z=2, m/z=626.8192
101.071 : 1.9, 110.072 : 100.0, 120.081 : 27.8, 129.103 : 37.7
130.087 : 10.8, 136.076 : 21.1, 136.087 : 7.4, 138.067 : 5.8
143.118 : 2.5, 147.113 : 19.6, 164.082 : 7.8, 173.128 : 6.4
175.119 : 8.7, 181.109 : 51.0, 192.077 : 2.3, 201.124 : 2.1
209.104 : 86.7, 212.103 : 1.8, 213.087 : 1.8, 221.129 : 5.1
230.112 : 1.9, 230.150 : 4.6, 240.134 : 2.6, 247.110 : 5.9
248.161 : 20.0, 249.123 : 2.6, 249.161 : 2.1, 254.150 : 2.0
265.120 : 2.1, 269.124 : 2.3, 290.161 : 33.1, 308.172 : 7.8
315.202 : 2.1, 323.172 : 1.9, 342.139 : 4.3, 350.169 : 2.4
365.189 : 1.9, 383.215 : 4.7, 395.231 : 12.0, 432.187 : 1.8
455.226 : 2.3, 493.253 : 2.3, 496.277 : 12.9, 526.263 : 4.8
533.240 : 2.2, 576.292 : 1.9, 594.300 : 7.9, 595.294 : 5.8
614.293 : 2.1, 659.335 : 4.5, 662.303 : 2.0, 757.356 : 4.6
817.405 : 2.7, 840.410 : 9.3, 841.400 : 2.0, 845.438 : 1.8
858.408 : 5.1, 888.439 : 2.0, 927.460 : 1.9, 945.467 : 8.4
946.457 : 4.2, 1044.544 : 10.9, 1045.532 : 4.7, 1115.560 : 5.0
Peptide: HAVGAGTYTFTK 99%
Mods: none
Elemental formula: C57H85N15O17
Intensity explained: 84%
Organism: Neurospora crassa
Neutral mass: 1251.624 Da
Order taken from the database: none
Peak annotations: y1 = 147.113 | y2 = 248.161 | y3 = 395.231 | y4 = 496.277 | y5 = 659.335 | y7 = 817.405 | y8 = 888.439 | y9 = 945.467 | y10 = 1044.544 | y11 = 1115.560 | b2 = 209.104 | b3 = 308.172 | b4 = 365.189 | b6 = 493.253 | b7 = 594.300 | b8 = 757.356 | b9 = 858.408 | y1-H2O = 129.103 | y1-NH3 = 130.087 | y2-H2O = 230.150 | y9-H2O = 927.460 | b3-H2O = 290.161 | b7-H2O = 576.292 | b9-H2O = 840.410 | a2 = 181.109 | internal-AGT-H2O = 212.103 | internal-TF-CO = 221.129 | internal-AGT = 230.112 | internal-TY-H2O = 247.110 | internal-TF = 249.123 | internal-TY = 265.120 | internal-TFT = 350.169 | Imm-H = 110.072 | Imm-F = 120.081 | Imm-Y = 136.076

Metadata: The sample comes from Neurospora crassa. Experimental condition: strain: FGSC 2489; genotype: wild type; medium: Vogel's salts, pre-grown on 2% sucrose; treatment: D-galacturonic acid + L-rhamnose; dose: 1 mM each; time: 2 minute. Digested with trypsin. Acquisition was done on Q Exactive.